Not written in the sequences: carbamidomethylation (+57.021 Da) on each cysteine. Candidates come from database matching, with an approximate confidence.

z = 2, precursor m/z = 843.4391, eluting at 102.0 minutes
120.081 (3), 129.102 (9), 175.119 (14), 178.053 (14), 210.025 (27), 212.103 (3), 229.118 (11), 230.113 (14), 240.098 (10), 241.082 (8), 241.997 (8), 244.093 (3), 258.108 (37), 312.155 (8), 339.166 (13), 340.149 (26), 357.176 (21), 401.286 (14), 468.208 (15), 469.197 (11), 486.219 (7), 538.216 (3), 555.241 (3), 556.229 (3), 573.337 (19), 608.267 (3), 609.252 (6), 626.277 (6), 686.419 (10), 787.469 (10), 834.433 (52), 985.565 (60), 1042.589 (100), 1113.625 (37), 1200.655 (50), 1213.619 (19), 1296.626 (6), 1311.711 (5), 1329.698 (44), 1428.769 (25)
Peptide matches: {"QEVESAGPTTIGDLIR": "very high, 99%"}
Molecular formula: C71H120N20O27
Calculated monoisotopic mass: 1684.8632 Da
Error: +0.3 ppm
Share of listed intensity explained: 84%
Bond coverage: 11 of 15
Protein match: Small ribosomal subunit protein bS1 (rpsA, Q9HZ71)
Location: 537-552
Observed mass: 1684.864 Da
Peak annotations: 175.119 y1, 401.286 y3, 573.337 y5, 686.419 y6, 787.469 y7, 985.565 y9, 1042.589 y10, 1113.625 y11, 1200.655 y12, 1329.698 y13, 1428.769 y14, 258.108 b2, 357.176 b3, 486.219 b4, 240.098 b2-H2O, 241.082 b2-NH3, 339.166 b3-H2O, 340.149 b3-NH3, 468.208 b4-H2O, 469.197 b4-NH3, 555.241 b5-H2O, 556.229 b5-NH3, 626.277 b6-H2O, 230.113 a2, 834.433 precursor-H2O(2+), 229.118 int(EV)

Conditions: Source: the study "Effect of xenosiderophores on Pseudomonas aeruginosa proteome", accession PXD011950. The sample is from Pseudomonas aeruginosa PAO1. Sample details: strain: PAO1; material: cell lysate; medium: iron-starvation medium. Digested with trypsin. Instrument: Q Exactive.